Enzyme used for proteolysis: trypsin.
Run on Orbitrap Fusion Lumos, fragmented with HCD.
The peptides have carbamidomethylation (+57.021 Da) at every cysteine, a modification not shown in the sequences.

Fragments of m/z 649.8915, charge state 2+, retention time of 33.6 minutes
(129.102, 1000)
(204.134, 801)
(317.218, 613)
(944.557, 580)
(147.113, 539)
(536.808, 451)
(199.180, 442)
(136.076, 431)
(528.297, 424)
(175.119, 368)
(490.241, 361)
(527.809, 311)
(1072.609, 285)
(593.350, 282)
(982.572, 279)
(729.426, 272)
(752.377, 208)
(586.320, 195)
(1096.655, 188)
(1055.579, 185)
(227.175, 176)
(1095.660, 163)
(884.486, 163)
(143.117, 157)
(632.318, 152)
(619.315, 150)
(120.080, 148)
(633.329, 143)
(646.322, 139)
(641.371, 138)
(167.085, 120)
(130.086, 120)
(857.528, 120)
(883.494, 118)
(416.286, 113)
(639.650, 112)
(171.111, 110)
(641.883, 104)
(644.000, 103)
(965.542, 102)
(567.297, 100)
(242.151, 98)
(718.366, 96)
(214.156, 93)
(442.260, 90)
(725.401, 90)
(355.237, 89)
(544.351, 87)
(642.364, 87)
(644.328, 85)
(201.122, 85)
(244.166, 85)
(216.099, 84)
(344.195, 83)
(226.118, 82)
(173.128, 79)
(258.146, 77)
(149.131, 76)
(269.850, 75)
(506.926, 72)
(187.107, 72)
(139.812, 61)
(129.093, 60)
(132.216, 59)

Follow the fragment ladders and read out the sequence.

For precursor m/z 649.8915 and charge 2+: neutral mass 1297.768 Da.

Reading from the C-terminal end, the y series starts at water plus a proton (19.018):
y1 147.113: +128.095 = K
y2 204.134: +57.021 = G
y3 317.218: +113.084 = L/I
y4 416.286: +99.068 = V
y? 544.351: +128.065 = possibly Q, or A + G (order not shown)
y? 729.426: +185.075 = possibly A + N, or G + Q (order not shown)
y? 857.528: +128.102 = K
y? 944.557: +87.029 = S
y? 1072.609: +128.052 = Q
MH+ - last y ion: 226.17 = perhaps L/I + L/I

b series, reading in from the N-terminus, initial value a proton (1.007):
b2 227.175: +226.168 = perhaps L/I + L/I
b3 355.237: +128.062 = Q
b4 442.260: +87.023 = S
b? 883.494: +441.234 = an unresolved gap
b? 982.572: +99.078 = V
b? 1095.660: +113.088 = L/I
Subtracting water and the last b ion from MH+: 185.11 = possibly G + K (order not shown)

Together the steps give [226.168 Da]QSK[185.075 Da][128.065 Da]VLGK, with each open stretch written as its mass. L stands for leucine or isoleucine, which have the same mass.

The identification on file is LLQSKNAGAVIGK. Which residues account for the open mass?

LL accounts for the 226.168 gap (calc. 226.168).
NA accounts for the 185.075 gap (calc. 185.080).
GA accounts for the 128.065 gap (calc. 128.059).
The whole peptide comes to 1297.772 Da, against 1297.768 measured.

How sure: 99%
Annotated peaks: 129.102 (y(1)-H2O); 130.086 (y(1)-NH3); 143.117 (int. AV-CO); 147.113 (y(1)); 171.111 (int. AV); 187.107 (y(2)-NH3); 199.180 (a(2)); 204.134 (y(2)); 214.156 (int. LQ-CO); 216.099 (int. QS); 227.175 (b(2)); 242.151 (int. LQ); 317.218 (y(3)); 344.195 (int. QSK); 355.237 (b(3)); 416.286 (y(4)); 442.260 (b(4)); 527.809 (y(11)-H2O²⁺); 528.297 (y(11)-NH3²⁺); 536.808 (y(11)²⁺); 544.351 (y(6)); 593.350 (y(12)²⁺); 641.371 (p-NH3²⁺); 729.426 (y(8)); 857.528 (y(9)); 883.494 (b(9)); 944.557 (y(10)); 965.542 (b(10)-NH3); 982.572 (b(10)); 1055.579 (y(11)-NH3); 1072.609 (y(11)); 1095.660 (b(11)); 1096.655 (b(11) M+1)